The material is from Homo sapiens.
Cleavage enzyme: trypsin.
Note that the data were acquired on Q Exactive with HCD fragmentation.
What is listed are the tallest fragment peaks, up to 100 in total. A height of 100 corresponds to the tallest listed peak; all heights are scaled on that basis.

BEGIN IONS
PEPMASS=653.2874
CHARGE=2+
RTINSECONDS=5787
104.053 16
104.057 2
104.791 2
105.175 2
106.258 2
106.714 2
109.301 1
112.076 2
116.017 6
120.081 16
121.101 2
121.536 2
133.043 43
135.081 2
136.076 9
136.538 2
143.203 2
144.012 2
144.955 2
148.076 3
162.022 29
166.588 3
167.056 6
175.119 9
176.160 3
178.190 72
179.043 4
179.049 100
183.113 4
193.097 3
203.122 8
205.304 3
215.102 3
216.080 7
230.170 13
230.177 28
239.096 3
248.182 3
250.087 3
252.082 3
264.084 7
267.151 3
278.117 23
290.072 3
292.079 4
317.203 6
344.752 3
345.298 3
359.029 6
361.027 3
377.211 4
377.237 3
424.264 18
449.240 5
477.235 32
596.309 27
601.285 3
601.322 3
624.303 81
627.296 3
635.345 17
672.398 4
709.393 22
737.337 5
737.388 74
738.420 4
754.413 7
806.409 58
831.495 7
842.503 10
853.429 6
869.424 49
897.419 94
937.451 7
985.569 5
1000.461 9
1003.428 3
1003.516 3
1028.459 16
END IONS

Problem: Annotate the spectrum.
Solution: 104.053: imm M | 120.081: imm F | 133.043: imm C(cam) | 179.049: y1 | 230.170: whole tag | 264.084: internal C(cam)M-CO | 278.117: y2 | 292.079: internal C(cam)M | 317.203: b1 | 449.240: a2 | 477.235: b2 | 596.309: a3 | 624.303: b3 | 709.393: a4 | 737.388: b4 | 869.424: a5 | 897.419: b5 | 1000.461: a6 | 1028.459: b6

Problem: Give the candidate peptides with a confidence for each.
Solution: (tmt)-SC(cam)FLC(cam)MVC(cam) [99%]